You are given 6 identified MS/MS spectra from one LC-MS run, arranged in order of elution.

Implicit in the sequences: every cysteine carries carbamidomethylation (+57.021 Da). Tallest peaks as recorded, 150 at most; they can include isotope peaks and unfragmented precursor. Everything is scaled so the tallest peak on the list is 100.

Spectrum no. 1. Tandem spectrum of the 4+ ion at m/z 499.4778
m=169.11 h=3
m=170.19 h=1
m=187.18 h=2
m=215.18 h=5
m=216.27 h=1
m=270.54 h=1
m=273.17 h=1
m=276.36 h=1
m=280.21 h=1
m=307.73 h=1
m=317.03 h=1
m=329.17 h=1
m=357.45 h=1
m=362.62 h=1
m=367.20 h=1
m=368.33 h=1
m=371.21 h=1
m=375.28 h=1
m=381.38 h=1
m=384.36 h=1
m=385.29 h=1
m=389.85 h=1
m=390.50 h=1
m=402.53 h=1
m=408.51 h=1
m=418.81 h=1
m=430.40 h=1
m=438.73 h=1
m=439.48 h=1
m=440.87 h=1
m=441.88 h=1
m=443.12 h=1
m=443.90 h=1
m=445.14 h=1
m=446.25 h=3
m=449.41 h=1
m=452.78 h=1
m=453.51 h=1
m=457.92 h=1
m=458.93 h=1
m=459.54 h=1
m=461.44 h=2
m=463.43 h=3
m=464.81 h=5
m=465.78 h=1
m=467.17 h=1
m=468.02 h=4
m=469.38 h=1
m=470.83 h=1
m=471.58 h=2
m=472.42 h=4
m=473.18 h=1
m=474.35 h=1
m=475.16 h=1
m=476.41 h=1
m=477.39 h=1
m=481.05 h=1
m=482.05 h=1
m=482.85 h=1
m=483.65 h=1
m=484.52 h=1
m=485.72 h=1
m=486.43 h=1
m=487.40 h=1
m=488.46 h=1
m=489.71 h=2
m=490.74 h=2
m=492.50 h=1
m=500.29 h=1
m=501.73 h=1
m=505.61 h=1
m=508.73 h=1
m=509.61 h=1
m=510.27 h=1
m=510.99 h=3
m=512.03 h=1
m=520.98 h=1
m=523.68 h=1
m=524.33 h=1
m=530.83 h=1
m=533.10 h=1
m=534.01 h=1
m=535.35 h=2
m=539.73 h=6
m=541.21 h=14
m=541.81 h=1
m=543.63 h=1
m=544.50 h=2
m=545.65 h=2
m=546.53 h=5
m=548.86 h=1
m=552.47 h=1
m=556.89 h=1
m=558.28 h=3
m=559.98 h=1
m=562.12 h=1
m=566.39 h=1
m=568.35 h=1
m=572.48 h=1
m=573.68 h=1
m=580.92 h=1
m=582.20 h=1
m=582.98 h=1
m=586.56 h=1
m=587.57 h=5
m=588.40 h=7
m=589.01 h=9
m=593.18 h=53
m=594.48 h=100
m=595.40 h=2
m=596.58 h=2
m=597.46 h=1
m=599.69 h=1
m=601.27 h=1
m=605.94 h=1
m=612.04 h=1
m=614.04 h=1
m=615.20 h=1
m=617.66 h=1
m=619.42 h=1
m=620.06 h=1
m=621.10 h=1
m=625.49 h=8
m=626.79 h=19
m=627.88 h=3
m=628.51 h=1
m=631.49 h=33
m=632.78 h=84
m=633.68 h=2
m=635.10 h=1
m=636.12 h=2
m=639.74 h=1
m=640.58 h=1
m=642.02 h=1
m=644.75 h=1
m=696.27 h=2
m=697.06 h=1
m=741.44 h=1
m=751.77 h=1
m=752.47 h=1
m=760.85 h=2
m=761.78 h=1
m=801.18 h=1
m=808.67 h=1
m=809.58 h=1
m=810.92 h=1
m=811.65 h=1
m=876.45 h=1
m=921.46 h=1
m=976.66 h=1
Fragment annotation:
594.48  y14^3
632.78  y15^3
626.79  y15-H2O^3
541.21  y13^3
546.53  y9^2
215.18  b2
464.81  y11^3
510.99  y8^2
461.44  y7^2
696.27  y11^2
Match: VDCTQHYAVCSEHQVR[+6.0201] - confident, 99%
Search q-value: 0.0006
Protein match: Thioredoxin domain-containing protein 5 (Txndc5, Q91W90)
Species: Mus musculus

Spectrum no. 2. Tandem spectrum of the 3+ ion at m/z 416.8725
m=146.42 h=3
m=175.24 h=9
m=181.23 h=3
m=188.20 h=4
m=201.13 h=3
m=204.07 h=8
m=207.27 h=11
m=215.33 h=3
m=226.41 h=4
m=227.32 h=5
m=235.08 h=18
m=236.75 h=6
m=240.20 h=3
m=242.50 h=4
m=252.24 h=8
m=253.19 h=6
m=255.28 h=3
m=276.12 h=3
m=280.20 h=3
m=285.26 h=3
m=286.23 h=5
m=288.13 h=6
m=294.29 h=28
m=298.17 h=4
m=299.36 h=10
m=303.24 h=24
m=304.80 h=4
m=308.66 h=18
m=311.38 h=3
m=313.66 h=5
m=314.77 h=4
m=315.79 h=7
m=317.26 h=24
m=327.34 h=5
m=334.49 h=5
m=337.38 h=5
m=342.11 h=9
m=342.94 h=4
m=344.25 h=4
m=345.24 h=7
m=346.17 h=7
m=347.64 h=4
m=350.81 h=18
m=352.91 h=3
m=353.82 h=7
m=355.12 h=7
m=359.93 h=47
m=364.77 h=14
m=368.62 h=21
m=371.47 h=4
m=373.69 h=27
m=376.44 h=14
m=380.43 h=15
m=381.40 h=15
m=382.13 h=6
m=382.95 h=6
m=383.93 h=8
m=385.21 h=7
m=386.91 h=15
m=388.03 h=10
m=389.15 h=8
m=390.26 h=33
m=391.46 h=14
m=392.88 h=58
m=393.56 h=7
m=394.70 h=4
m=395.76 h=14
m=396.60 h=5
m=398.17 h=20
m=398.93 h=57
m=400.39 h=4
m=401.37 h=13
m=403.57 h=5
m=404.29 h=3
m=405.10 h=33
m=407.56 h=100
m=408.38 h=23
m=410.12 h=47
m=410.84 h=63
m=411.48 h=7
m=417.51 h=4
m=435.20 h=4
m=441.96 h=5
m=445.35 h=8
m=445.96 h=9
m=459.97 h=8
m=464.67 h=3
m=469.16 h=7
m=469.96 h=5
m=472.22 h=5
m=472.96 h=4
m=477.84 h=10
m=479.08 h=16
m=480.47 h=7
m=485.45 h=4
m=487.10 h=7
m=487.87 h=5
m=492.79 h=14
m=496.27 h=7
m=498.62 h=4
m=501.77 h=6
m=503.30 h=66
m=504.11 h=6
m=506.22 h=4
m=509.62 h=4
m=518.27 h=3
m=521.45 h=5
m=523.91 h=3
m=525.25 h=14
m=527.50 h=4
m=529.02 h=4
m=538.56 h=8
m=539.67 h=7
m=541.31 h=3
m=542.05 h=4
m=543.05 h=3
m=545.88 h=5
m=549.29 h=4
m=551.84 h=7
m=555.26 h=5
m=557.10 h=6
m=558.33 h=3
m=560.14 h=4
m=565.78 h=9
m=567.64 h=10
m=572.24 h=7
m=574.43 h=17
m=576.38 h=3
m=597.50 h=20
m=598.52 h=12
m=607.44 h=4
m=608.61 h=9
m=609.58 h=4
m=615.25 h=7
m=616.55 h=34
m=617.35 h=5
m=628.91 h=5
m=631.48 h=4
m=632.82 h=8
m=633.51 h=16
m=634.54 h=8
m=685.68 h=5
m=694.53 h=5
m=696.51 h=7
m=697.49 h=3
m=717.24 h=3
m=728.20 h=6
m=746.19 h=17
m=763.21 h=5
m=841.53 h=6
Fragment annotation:
503.30  y4
410.84  p-H2O^3
616.55  y5
390.26  y3
317.26  b5^2
746.19  b6
574.43  y9^2
364.77  b6-H2O^2
504.11  y4 iso1
Match: TCHSFIINEK - probable, 90%

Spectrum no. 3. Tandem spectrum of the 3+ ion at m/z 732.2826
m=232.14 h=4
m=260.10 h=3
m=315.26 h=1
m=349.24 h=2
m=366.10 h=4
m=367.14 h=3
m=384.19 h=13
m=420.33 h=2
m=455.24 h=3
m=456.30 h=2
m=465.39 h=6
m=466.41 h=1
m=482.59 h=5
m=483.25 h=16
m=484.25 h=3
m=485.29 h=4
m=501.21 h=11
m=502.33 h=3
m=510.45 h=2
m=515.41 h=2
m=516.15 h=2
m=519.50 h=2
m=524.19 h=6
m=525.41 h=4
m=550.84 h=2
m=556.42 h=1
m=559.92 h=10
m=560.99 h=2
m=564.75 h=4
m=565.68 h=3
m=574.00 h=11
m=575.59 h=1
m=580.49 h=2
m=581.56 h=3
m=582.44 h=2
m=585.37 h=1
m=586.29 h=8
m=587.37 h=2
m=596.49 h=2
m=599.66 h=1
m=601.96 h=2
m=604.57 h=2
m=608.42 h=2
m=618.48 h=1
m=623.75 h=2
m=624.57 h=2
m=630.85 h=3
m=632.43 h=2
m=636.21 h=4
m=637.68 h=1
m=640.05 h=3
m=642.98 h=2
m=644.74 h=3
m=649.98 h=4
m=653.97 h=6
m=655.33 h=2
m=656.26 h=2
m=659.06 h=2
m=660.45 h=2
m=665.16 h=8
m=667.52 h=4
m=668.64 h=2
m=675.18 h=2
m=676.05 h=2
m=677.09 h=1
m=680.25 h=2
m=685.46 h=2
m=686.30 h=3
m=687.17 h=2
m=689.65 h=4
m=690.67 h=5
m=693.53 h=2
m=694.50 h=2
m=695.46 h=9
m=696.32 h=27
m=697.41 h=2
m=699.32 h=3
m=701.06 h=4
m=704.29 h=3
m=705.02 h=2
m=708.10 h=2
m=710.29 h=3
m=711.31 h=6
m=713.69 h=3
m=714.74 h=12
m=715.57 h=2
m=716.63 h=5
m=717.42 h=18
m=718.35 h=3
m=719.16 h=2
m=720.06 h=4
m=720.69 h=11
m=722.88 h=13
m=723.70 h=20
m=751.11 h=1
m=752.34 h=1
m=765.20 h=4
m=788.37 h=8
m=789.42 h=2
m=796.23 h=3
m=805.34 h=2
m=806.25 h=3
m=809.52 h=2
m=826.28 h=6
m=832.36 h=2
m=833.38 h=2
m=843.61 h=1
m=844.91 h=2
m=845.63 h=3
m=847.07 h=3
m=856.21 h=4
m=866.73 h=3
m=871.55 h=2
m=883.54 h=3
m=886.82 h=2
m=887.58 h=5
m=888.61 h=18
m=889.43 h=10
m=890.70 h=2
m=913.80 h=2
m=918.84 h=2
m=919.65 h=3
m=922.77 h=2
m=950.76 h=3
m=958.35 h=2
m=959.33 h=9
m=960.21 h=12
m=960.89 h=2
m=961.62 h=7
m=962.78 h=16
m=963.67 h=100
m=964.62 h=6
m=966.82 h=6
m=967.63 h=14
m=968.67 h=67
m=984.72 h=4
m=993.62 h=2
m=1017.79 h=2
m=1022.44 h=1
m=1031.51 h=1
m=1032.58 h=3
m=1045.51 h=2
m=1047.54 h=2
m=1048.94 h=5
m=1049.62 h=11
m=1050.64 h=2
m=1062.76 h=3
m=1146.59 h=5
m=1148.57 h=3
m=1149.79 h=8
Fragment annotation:
968.67  y16^2
888.61  y15^2
717.42  y6
574.00  b9^2
889.43  y8
695.46  b11-H2O^2
586.29  y5
788.37  y7
232.14  a2
485.29  y4
718.35  y6 iso1
260.10  b2
1148.57  y10
704.29  b11^2
699.32  y6-H2O
805.34  b13^2
844.91  y14^2
587.37  y5 iso1
789.42  y7 iso1
Match: CVCSCGHWVCTAMTCDGK[+6.0201] - confident, 99%
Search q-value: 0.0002
Protein match: Follistatin-related protein 1 (Fstl1, Q62356)
Species: Mus musculus

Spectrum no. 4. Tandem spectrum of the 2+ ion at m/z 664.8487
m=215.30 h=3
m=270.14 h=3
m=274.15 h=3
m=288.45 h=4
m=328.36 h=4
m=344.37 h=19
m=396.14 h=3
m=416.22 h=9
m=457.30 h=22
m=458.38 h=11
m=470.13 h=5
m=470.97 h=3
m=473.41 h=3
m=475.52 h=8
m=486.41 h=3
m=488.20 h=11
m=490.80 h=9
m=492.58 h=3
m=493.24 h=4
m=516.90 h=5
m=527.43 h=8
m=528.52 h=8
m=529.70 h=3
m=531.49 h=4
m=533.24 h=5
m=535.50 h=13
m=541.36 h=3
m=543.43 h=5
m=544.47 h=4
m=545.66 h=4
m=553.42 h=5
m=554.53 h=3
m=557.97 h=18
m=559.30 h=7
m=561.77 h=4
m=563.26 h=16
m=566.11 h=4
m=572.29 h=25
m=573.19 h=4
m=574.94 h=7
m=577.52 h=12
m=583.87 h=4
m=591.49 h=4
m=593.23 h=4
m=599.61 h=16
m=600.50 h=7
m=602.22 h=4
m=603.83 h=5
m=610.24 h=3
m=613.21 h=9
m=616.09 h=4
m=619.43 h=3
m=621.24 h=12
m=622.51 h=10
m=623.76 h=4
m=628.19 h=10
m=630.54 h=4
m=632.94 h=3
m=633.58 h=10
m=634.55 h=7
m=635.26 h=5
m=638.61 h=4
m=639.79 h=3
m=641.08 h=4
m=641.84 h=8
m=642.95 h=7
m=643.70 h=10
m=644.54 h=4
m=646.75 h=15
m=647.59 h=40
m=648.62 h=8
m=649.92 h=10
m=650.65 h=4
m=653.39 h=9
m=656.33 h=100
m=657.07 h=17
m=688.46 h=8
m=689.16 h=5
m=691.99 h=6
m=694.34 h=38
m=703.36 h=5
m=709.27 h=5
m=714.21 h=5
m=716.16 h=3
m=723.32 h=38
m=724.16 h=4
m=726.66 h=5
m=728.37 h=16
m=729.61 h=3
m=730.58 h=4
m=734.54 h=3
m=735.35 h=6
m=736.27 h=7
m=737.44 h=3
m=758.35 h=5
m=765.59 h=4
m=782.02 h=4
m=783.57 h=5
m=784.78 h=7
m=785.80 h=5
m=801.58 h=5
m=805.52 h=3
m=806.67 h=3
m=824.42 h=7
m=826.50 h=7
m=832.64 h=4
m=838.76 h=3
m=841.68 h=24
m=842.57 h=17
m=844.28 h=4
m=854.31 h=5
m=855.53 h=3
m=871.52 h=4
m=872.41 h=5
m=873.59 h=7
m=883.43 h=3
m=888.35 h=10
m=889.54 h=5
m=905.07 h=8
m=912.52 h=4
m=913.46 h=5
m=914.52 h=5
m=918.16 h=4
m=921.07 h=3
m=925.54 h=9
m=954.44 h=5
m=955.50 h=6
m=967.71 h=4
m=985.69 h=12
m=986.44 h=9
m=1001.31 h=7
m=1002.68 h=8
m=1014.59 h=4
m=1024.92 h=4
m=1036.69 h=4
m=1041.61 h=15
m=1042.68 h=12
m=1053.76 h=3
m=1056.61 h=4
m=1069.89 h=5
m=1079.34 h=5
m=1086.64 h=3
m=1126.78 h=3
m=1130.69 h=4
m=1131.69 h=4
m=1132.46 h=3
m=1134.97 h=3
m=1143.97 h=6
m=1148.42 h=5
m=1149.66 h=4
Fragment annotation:
656.33  p-H2O^2
572.29  y10^2
841.68  y7
457.30  y3
344.37  y2
842.57  y7 iso1
599.61  y5
1041.61  y9
985.69  b10
1042.68  y9 iso1
488.20  b5
528.52  y4
600.50  y5 iso1
801.58  b8
730.58  b7
1131.69  b11-NH3
1130.69  b11-H2O
529.70  y4 iso1
Match: DATSLNQAALYR[+6.0201] - confident, 99%
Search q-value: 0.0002
Protein match: Peroxisomal multifunctional enzyme type 2 (Hsd17b4, P51660)
Species: Mus musculus

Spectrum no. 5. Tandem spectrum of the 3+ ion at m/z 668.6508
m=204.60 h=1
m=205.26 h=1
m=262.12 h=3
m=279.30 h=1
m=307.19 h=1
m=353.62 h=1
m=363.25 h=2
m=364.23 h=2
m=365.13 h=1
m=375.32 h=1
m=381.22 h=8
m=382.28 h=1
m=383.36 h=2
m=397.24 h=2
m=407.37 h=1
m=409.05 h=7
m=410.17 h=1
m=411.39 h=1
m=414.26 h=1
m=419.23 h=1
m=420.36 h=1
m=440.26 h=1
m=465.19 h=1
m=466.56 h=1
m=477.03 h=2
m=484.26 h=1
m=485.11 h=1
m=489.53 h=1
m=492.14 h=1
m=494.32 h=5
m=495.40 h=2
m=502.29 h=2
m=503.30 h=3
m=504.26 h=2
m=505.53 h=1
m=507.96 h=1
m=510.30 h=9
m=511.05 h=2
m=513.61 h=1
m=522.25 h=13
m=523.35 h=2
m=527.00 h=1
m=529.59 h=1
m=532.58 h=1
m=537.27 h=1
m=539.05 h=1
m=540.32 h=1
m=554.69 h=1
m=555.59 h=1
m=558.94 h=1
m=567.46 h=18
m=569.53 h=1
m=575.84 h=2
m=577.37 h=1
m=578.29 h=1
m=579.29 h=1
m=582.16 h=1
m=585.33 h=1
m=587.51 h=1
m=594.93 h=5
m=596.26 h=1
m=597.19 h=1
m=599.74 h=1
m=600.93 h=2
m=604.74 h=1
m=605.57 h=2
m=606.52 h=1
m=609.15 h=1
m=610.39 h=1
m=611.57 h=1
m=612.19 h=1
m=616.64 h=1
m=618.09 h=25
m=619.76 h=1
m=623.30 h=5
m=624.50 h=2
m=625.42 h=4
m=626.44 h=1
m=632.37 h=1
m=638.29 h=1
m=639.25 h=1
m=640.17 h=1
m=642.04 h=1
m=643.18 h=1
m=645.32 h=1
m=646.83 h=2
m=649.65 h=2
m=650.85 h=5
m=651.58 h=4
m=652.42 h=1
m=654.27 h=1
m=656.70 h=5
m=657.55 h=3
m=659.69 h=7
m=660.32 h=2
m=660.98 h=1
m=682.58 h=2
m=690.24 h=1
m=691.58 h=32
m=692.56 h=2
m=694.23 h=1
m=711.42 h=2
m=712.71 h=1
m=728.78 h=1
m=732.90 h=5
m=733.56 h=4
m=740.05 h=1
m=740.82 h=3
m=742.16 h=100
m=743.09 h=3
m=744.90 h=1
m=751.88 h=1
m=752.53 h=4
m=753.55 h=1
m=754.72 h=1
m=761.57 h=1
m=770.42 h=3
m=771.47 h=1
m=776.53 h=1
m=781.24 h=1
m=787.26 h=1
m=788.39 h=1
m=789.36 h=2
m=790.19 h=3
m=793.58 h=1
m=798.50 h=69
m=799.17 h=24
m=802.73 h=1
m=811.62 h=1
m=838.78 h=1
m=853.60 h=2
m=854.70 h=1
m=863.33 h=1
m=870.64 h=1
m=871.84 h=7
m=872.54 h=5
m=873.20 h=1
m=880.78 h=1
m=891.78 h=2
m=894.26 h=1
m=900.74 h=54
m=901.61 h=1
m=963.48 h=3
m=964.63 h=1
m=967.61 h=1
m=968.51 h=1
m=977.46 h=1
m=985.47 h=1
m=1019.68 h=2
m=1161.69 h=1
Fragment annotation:
742.16  y13^2
798.50  y14^2
900.74  y16^2
691.58  y12^2
618.09  y11^2
567.46  y10^2
522.25  b5
510.30  y9^2
381.22  a4
871.84  y15^2
409.05  b4
623.30  b6
770.42  b7
262.12  b3
523.35  b5 iso1
624.50  b6 iso1
410.17  b4 iso1
771.47  b7 iso1
Match: GFGFITFTNPEHASDAMR[+6.0201] - confident, 99%
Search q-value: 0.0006
Protein match: RNA-binding protein 3 (Rbm3, O89086)
Species: Mus musculus

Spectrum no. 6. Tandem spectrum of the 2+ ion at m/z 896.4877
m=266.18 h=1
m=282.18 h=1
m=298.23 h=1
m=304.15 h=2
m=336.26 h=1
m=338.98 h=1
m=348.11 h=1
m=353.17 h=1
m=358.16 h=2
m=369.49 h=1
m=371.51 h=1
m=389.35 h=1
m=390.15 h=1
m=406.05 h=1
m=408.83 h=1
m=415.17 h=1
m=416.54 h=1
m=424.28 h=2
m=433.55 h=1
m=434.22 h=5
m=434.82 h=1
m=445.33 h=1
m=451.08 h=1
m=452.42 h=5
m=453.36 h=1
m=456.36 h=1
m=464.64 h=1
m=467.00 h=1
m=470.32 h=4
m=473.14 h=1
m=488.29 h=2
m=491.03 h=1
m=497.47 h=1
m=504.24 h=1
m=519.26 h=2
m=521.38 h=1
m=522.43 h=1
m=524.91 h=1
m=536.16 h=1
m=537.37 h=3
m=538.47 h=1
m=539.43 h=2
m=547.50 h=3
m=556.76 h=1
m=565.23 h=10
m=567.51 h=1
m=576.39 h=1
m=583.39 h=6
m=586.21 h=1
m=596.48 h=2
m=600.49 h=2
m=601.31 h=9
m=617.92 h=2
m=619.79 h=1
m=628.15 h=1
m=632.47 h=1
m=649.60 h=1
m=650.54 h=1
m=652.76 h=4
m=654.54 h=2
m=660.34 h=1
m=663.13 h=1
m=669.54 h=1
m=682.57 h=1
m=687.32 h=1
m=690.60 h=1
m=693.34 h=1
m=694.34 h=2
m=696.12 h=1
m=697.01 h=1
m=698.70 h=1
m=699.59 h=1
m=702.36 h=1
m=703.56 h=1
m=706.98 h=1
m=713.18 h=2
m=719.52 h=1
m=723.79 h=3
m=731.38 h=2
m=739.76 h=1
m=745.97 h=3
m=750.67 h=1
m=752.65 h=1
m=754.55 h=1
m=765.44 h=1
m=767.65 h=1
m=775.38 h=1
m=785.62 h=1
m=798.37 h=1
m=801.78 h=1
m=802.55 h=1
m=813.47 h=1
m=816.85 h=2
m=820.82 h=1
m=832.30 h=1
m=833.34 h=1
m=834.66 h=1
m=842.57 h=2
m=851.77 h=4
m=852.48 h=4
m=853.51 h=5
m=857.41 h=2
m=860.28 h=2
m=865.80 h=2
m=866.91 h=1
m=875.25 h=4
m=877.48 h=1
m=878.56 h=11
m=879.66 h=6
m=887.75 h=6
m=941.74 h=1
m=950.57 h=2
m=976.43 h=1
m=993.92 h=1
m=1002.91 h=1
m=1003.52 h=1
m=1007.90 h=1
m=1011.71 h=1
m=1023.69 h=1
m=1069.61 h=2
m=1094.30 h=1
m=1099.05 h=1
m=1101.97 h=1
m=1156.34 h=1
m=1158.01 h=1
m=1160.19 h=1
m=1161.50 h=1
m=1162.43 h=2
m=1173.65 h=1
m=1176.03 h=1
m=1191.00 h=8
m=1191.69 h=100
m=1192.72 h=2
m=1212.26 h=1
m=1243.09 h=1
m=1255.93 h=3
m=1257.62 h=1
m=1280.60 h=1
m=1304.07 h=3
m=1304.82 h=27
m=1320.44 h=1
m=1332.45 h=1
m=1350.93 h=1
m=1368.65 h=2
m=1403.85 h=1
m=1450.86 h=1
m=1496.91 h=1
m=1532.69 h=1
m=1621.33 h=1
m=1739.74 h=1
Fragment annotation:
1191.69  y10
1304.82  y11
601.31  b6
583.39  b6-H2O
887.75  p-H2O^2
851.77  y6
470.32  b5-H2O
745.97  y13^2
537.37  y4
1255.93  b12
424.28  y3
596.48  y10^2
488.29  b5
1192.72  y10 iso1
1069.61  b11
1368.65  b13
538.47  y4 iso1
Match: STLSVIPSGVQWIQDR[+6.0201] - confident, 99%
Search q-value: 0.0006
Protein match: Sulfide:quinone oxidoreductase, mitochondrial (Sqor, Q9R112)
Species: Mus musculus

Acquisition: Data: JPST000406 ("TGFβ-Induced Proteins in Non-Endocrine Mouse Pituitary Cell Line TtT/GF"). The sample material stems from Mus musculus. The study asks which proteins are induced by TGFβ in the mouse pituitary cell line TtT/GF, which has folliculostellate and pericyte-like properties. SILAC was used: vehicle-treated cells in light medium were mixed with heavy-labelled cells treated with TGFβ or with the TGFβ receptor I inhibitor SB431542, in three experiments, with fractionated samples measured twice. Sample details: strain: TtT/GF; material: cultured cells; silac mix: vehicle (light) and SB431542 TGFβ receptor I inhibitor (heavy); fraction: fraction 24. Digested with trypsin. Run on LTQ Orbitrap. Fragment m/z values are accurate only to about 0.5.